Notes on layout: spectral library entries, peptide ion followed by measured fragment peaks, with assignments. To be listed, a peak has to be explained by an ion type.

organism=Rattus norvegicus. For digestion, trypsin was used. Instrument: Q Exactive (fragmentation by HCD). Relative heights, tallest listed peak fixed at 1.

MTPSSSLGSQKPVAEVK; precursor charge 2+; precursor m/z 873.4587
147.112/0.173 [y(1)]
157.097/0.037 [int(PS-CO)]
185.092/0.129 [int(PS)]
205.100/0.092 [a(2)]
233.095/0.107 [b(2)]
246.181/0.289 [y(2)]
254.113/0.134 [int(PSS-H2O)]
272.123/0.105 [int(PSS)]
357.211/0.056 [y(3)-H2O]
359.155/0.042 [int(PSSS)]
397.206/0.101 [int(PVAE)]
446.259/0.101 [y(4)]
496.277/0.091 [int(PVAEV)]
624.369/0.087 [y(6)-H2O]
642.381/0.450 [y(6)]
665.372/0.124 [y(13)++]
686.319/0.036 [b(7)-H2O]
708.882/0.042 [y(14)++]
748.410/0.097 [y(15)-H2O++]
757.414/1.000 [y(15)++]
770.475/0.121 [y(7)]
807.945/0.045 [y(16)++]
864.455/0.054 [precursor-H2O++]
864.950/0.085 [precursor-NH3++]
898.536/0.044 [y(8)]
985.575/0.195 [y(9)]
1042.583/0.450 [y(10)]
1155.667/0.136 [y(11)]
1242.702/0.119 [y(12)]
1329.744/0.053 [y(13)]
1416.767/0.143 [y(14)]
1513.829/0.209 [y(15)]
ID confidence: almost certain, 99%

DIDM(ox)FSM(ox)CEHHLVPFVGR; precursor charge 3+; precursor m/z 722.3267
175.119/0.194 [y(1)]
201.123/1.000 [a(2)]
229.118/0.317 [b(2)]
232.140/0.076 [y(2)]
344.145/0.389 [b(3)]
462.774/0.118 [y(8)++]
575.329/0.623 [y(5)]
586.819/0.085 [y(10)-H2O++]
595.824/0.117 [y(10)++]
596.326/0.119 [y(10)++ iso1]
674.400/0.240 [y(6)]
787.483/0.300 [y(7)]
924.546/0.297 [y(8)]
1061.586/0.082 [y(9)]
ID confidence: almost certain, 99%

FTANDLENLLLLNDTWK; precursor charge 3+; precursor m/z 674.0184
147.113/0.097 [y(1)]
159.091/0.149 [W immonium]
199.180/0.203 [int(LL-CO)]
221.129/0.123 [a(2)]
226.082/0.078 [int(EN-H2O)]
227.175/0.139 [int(LL)]
228.134/0.107 [int(NL)]
230.077/0.115 [int(ND)]
231.113/0.071 [b(2)-H2O]
244.093/0.076 [int(EN)]
249.123/0.108 [b(2)]
288.133/0.056 [int(TW)]
301.114/0.108 [int(AND)]
313.114/0.081 [int(NDT-H2O)]
331.124/0.106 [int(NDT)]
333.191/0.314 [y(2)]
341.217/0.059 [int(NLL)]
343.161/0.110 [int(NDL)]
357.175/0.083 [int(LEN)]
434.242/0.213 [y(3)]
444.207/0.114 [int(LNDT)]
456.243/0.059 [int(LLND)]
644.300/0.117 [b(6)-H2O]
662.314/0.084 [b(6)]
663.309/0.627 [y(5)]
774.334/0.072 [b(7)-NH3]
776.392/0.989 [y(6)]
791.355/0.127 [b(7)]
872.447/0.065 [y(7)-NH3]
887.385/0.077 [b(8)-H2O]
888.376/0.225 [b(8)-NH3]
889.480/1.000 [y(7)]
905.398/0.400 [b(8)]
1000.468/0.072 [b(9)-H2O]
1001.453/0.159 [b(9)-NH3]
1002.567/0.394 [y(8)]
1018.482/0.242 [b(9)]
ID confidence: almost certain, 99%

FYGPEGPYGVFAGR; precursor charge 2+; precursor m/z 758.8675
155.081/0.281 [int(GP)]
175.119/0.082 [y(1)]
187.071/0.081 [int(EG)]
199.107/0.104 [int(PE-CO)]
227.101/0.150 [int(PE)]
232.140/0.078 [y(2)]
266.114/0.069 [int(GPE-H2O)]
283.143/0.474 [a(2)]
284.123/0.215 [int(GPE)]
303.177/0.109 [y(3)]
311.139/0.097 [b(2)]
318.143/0.057 [int(YGP)]
341.146/0.060 [int(GPEG)]
368.158/0.089 [b(3)]
433.729/0.051 [y(8)++]
450.245/0.310 [y(4)]
462.242/0.046 [y(9)++]
549.315/0.092 [y(5)]
575.287/0.247 [y(11)++]
603.798/0.141 [y(12)++]
604.297/0.150 [y(12)++ iso1]
606.334/0.337 [y(6)]
769.398/0.139 [y(7)]
866.450/0.766 [y(8)]
906.444/0.069 [y(9)-NH3]
923.470/1.000 [y(9)]
1034.507/0.106 [y(10)-H2O]
1052.514/0.346 [y(10)]
1149.568/0.171 [y(11)]
1150.569/0.191 [y(11) iso1]
1206.587/0.592 [y(12)]
ID confidence: almost certain, 99%

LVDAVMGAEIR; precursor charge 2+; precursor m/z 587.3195
158.093/0.026 [y(1)-NH3]
159.076/0.031 [int(DA-CO)]
175.119/0.144 [y(1)]
185.165/0.634 [a(2)]
187.071/0.068 [int(DA)]
213.159/0.203 [b(2)]
215.103/0.030 [int(VD)]
240.097/0.039 [int(GAE-H2O)]
243.133/0.020 [int(EI)]
258.107/0.024 [int(GAE)]
271.176/0.034 [y(2)-NH3]
286.139/0.217 [int(VDA)]
288.202/0.235 [y(2)]
328.186/0.270 [b(3)]
371.229/0.051 [a(4)]
385.207/0.027 [int(VDAV)]
389.147/0.036 [int(MGAE)]
399.223/0.191 [b(4)]
417.180/0.023 [int(DAVM)]
417.244/0.025 [y(3)]
470.295/0.028 [a(5)]
488.283/0.041 [y(4)]
498.292/0.029 [b(5)]
528.276/0.025 [y(5)-NH3]
545.303/0.379 [y(5)]
659.320/0.024 [y(6)-NH3]
676.343/0.762 [y(6)]
775.411/0.375 [y(7)]
846.448/0.307 [y(8)]
943.466/0.033 [y(9)-H2O]
944.466/0.039 [y(9)-H2O iso1]
961.475/1.000 [y(9)]
1060.543/0.084 [y(10)]
ID confidence: almost certain, 99%

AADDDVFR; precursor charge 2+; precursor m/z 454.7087
143.081/0.262 [b(2)]
158.092/0.045 [y(1)-NH3]
159.076/0.049 [int(AD-CO)]
175.119/0.242 [y(1)]
187.071/0.069 [int(AD)]
203.066/0.025 [int(DD-CO)]
231.060/0.050 [int(DD)]
258.106/0.043 [b(3)]
302.097/0.025 [int(ADD)]
305.159/0.111 [y(2)-NH3]
322.186/0.159 [y(2)]
330.128/0.010 [int(DDV)]
346.087/0.143 [int(DDD)]
404.227/0.023 [y(3)-NH3]
421.254/0.355 [y(3)]
445.156/0.031 [int(DDDV)]
519.260/0.024 [y(4)-NH3]
536.281/0.391 [y(4)]
651.307/0.469 [y(5)]
748.321/0.061 [y(6)-H2O]
766.334/1.000 [y(6)]
819.362/0.025 [y(7)-H2O]
837.371/0.225 [y(7)]
ID confidence: almost certain, 99%